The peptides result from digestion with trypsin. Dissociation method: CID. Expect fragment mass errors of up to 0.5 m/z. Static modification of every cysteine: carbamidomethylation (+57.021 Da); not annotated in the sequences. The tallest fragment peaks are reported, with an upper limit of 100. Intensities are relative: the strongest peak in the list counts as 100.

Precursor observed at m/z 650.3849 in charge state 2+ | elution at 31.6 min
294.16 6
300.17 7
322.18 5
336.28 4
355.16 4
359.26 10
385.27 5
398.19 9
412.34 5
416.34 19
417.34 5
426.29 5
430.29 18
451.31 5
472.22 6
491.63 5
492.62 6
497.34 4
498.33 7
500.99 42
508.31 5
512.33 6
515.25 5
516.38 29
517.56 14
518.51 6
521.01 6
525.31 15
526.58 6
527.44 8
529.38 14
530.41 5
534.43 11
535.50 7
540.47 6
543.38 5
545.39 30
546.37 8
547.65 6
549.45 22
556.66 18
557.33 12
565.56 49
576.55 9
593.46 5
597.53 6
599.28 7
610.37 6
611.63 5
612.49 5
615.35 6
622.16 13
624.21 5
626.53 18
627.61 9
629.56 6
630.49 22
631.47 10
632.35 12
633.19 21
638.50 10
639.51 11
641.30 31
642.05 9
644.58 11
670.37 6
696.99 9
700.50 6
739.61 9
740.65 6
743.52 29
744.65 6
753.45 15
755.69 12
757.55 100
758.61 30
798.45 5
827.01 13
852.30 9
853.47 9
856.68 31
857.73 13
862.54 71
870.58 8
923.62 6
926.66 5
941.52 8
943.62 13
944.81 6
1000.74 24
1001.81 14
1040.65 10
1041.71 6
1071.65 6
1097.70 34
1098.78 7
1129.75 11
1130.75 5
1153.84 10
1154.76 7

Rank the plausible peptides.
GLEGSVIVERLK 99%

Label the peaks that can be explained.
416.34 y3; 545.39 y4; 644.58 y5; 757.55 y6; 856.68 y7; 943.62 y8; 1000.74 y9; 500.99 y9²⁺; 1129.75 y10; 565.56 y10²⁺; 622.16 y11²⁺; 300.17 b3; 543.38 b6; 1040.65 b10; 1153.84 b11; 527.44 y4-H2O; 926.66 y8-NH3; 426.29 b5-H2O; 525.31 b6-H2O; 641.30 precursor-H2O²⁺; 417.34 y3 M+1; 546.37 y4 M+1; 758.61 y6 M+1; 857.73 y7 M+1; 944.81 y8 M+1; 1001.81 y9 M+1; 1041.71 b10 M+1; 1130.75 y10 M+1; 1154.76 b11 M+1

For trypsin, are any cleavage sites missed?
The enzyme failed to cut after R10, giving a count of 1.

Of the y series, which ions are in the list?
y3, y4, y5, y6, y7, y8, y9, y10 and y11.

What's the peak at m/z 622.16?
m/z 622.16 is assigned as y11²⁺, that is, the last 11 residues (LEGSVIVERLK), charge 2+.

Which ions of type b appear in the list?
b3, b6, b10 and b11.